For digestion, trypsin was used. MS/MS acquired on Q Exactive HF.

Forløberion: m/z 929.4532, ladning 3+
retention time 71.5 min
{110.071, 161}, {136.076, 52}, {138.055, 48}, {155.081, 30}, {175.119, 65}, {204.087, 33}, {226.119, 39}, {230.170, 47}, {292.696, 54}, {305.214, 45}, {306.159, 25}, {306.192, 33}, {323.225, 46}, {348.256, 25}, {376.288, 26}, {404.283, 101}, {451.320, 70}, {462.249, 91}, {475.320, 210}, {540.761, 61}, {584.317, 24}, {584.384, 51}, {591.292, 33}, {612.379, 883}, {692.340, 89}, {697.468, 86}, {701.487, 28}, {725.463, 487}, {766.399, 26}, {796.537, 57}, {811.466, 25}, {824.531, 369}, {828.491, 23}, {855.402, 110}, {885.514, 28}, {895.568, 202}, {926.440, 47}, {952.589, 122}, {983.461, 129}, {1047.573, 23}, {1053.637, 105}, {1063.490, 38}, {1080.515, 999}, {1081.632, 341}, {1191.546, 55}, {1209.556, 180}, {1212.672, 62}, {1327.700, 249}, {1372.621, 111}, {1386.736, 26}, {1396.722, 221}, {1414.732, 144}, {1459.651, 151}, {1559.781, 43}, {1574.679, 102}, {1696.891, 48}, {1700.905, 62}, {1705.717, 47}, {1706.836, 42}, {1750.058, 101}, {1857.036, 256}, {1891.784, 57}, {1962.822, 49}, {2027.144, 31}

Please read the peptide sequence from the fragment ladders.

A neutral mass of 2785.338 Da follows from the precursor at m/z 929.4532 with charge 3+.

The y series goes from the C-terminus, and its starting value is water plus a proton (19.018):
y1 175.119: +156.101 = R
y2 306.159: +131.040 = M
y ion 462.249: +156.090 = a gap that could be R, or G + V
y ion 591.292: +129.043 = E
y ion 692.340: +101.048 = T
y ion 855.402: +163.062 = Y
y ion 926.440: +71.038 = A
y ion 983.461: +57.021 = G
y ion 1080.515: +97.054 = P
y ion 1209.556: +129.041 = E
y ion 1372.621: +163.065 = Y
y ion 1459.651: +87.030 = S
y ion 1574.679: +115.028 = D
y ion 1705.717: +131.038 = M
y ion 1891.784: +186.067 = a gap that could be W, or A + D, or E + G
y ion 1962.822: +71.038 = A
From the final y ion to the full peptide (MH+): 823.52 = a gap that could be K(+304.21) + S, after taking off the terminal +304.21

b series, read from the N-terminus, beginning at a proton (1.007):
b1 404.283: +403.276 = V with the terminal +304.21
b2 475.320: +71.037 = A
b3 612.379: +137.059 = H
b4 725.463: +113.084 = L/I
b5 824.531: +99.068 = V
b6 895.568: +71.037 = A
b7 952.589: +57.021 = G
b8 1081.632: +129.043 = E
b9 1212.672: +131.040 = M
b10 1327.700: +115.028 = D
b11 1414.732: +87.032 = S
b13 1706.836: +292.104 = a gap that could be E + Y

These singly charged ions give only part of the sequence: [TMTpro]-VAHLVAGEMDSYEPGAYTE[gap 156.090]MR. Each L may be isoleucine.

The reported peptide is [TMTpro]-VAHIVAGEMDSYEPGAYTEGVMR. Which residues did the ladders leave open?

- GV: calculated 156.090, observed 156.090
Total: 2785.338 Da calculated, 2785.338 Da from the precursor.

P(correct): 0.99
Peak assignments:
175.12 → y1+
306.16 → y2+
462.25 → y4+
591.29 → y5+
692.34 → y6+
855.40 → y7+
926.44 → y8+
983.46 → y9+
1080.52 → y10+
540.76 → y10++
1209.56 → y11+
1372.62 → y12+
1459.65 → y13+
1574.68 → y14+
1705.72 → y15+
1891.78 → y17+
1962.82 → y18+
404.28 → b1+
475.32 → b2+
612.38 → b3+
725.46 → b4+
824.53 → b5+
895.57 → b6+
952.59 → b7+
1081.63 → b8+
1212.67 → b9+
1327.70 → b10+
1414.73 → b11+
1706.84 → b13+
1063.49 → y10-NH3+
1396.72 → b11-H2O+
1559.78 → b12-H2O+
376.29 → a1+
584.38 → a3+
697.47 → a4+
796.54 → a5+
1053.64 → a8+
1386.74 → a11+
155.08 → internal PG
226.12 → internal PGA
110.07 → immonium H
136.08 → immonium Y
305.21 → whole tag